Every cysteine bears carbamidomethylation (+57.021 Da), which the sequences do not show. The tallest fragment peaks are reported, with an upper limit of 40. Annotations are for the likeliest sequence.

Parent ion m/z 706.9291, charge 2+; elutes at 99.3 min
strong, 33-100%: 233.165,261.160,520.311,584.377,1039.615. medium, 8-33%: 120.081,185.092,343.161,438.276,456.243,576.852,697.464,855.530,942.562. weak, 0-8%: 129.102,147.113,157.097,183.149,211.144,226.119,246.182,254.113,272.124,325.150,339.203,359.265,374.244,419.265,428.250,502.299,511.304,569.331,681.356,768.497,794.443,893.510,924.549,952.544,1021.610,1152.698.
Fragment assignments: 261.16 (b2) | 1039.62 (y10) | 584.38 (y5) | 233.17 (a2) | 520.31 (y10 2+) | 942.56 (y9) | 855.53 (y8) | 120.08 (immonium F) | 343.16 (int PSSA) | 456.24 (int PSSAI) | 576.85 (y11 2+) | 185.09 (int PS) | 697.46 (y6) | 1152.70 (y11) | 768.50 (y7) | 339.20 (int IPQ) | 157.10 (int PS-CO) | 374.24 (b3) | 147.11 (y1) | 226.12 (int PQ) | 254.11 (int PSS-H2O) | 359.27 (y3) | 211.14 (int LP) | 246.18 (y2) | 183.15 (int LP-CO) | 272.12 (int PSS) | 511.30 (y10-H2O 2+) | 129.10 (y1-H2O) | 419.27 (y8-H2O 2+) | 1021.61 (y10-H2O) | 924.55 (y9-H2O)
Top hit: LFLPSSAIPQLVK
Certainty: 0.99
Elemental formula: C68H113N15O17; Calculated monoisotopic mass: 1411.8439 Da; Intensity explained: 94%; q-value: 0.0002; Observed mass: 1411.844 Da; Order taken from the database: L1-F2, P9-Q10

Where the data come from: Origin (species): Methylocystis hydrogenophila. The sample: strain: SC2; material: cells. Proteins were digested with trypsin. Instrument = Q Exactive.